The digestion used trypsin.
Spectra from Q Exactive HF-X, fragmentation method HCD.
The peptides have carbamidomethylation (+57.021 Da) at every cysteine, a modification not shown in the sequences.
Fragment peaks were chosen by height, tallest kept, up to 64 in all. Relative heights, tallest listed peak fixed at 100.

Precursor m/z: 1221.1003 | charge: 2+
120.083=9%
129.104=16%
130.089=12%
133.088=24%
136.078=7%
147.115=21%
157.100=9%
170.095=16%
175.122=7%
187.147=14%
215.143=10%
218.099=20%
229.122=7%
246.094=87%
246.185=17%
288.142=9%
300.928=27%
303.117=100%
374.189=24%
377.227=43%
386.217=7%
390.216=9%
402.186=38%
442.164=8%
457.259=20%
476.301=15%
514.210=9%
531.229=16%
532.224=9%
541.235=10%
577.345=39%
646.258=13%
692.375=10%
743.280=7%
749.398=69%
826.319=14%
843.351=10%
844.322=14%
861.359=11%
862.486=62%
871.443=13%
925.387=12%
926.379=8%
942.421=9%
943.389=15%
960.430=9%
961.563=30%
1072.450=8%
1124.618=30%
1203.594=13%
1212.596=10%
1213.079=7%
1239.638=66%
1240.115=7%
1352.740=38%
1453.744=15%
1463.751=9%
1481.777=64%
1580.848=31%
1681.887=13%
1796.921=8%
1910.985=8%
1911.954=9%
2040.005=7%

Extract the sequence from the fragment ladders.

The precursor, m/z 1221.1003 with charge state 2+, has neutral mass 2440.186 Da.

From a start of water plus a proton (19.018), the y ions read from the C-terminal end:
y1 147.115: +128.097 = K
y2 246.185: +99.070 = V
y3 377.227: +131.042 = M
y4 476.301: +99.074 = V
y5 577.345: +101.044 = T
y6 692.375: +115.030 = D
y7 749.398: +57.023 = G
y8 862.486: +113.088 = L/I
y10 1124.618: +262.132 = a mass that would fit V + Y
y11 1239.638: +115.020 = D
y12 1352.740: +113.102 = L/I
y13 1481.777: +129.037 = E
y14 1580.848: +99.071 = V
y15 1681.887: +101.039 = T
y ion 2040.005: +358.118 = an unassigned stretch
Beyond the last y ion, up to the whole peptide (MH+): 401.19 = an unassigned stretch

Series: b; read from: N-terminus; start: a proton (1.007):
b2 246.094: +245.087 = a mass that would fit M + N
b3 303.117: +57.023 = G
b4 402.186: +99.069 = V
b5 531.229: +129.043 = E
b6 646.258: +115.029 = D
b8 861.359: +215.101 = a mass that would fit N + T, or Q + S
b9 960.430: +99.071 = V

From b 646.258, y 1681.887 and the neutral mass: 114.06 = N

These singly charged ions give only part of the sequence: <245.087>GVEDNTVELD<262.132>LGDTVMVK. Each L may be isoleucine.

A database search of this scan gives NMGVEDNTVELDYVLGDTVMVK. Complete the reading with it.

Gap 245.087 -> NM (245.083)
Gap 262.132 -> YV (262.132)
Total: 2440.150 Da calculated, 2440.186 Da from the precursor.

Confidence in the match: 0.99
Labelled peaks:
129.104  y1-H2O
130.089  y1-NH3
136.078  imm(Y)
147.115  y1
157.100  int. GV
218.099  a2
229.122  int. VE
246.094  b2
246.185  y2
288.142  int. MGV
303.117  b3
374.189  a4
377.227  y3
402.186  b4
476.301  y4
531.229  b5
577.345  y5
646.258  b6
692.375  y6
743.280  b7-NH3
749.398  y7
844.322  b8-NH3
861.359  b8
862.486  y8
942.421  b9-H2O
943.389  b9-NH3
960.430  b9
1072.450  b10-NH3
1124.618  y10
1212.596  p-NH3++
1239.638  y11
1352.740  y12
1481.777  y13
1580.848  y14
1681.887  y15
1910.985  y17
2040.005  y18